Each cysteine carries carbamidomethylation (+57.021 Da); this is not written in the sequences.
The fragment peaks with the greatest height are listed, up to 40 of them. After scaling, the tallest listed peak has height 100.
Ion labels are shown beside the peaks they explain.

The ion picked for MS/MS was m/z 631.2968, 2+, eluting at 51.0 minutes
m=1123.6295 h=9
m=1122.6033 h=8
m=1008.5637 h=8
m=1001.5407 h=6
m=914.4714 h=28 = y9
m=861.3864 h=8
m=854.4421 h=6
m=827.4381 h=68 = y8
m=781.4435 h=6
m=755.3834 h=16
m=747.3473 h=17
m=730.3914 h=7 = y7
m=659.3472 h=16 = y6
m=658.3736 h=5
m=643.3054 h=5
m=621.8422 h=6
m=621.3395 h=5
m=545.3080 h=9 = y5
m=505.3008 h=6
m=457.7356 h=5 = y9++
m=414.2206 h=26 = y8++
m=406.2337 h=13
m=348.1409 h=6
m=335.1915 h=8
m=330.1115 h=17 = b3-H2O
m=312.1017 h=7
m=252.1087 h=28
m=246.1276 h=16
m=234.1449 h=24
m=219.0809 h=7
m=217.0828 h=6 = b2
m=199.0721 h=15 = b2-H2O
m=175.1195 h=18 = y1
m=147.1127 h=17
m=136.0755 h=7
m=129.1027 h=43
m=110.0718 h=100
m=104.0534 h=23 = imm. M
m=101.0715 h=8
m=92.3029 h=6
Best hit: ESMSPANVEAAR (near certain, 99%)
Error: +1.7 ppm | Explained intensity: 37% | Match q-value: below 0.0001 | Source protein: Rab11 family-interacting protein 1 (Rab11fip1, Q9D620) | Protein positions: 409-420 | Stretches of unproven order: E1-S2, V8-A11
Further peaks fit a co-eluting peptide: HNNLYLVATSK, charge 2, m/z 630.34; its peaks: y1 (147.1127) | y2 (234.1449) | b2 (252.1087) | y3 (335.1915) | y4 (406.2337) | y5 (505.3008) | b6 (755.3834) | y7 (781.4435)

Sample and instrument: Source species: Mus musculus. Experimental condition: strain: MC38; tumor type: colorectal cancer; extract: membrane-enriched fraction. The enzyme used for digestion was trypsin. Mass spectrometer: Q Exactive. Fragmentation method: HCD.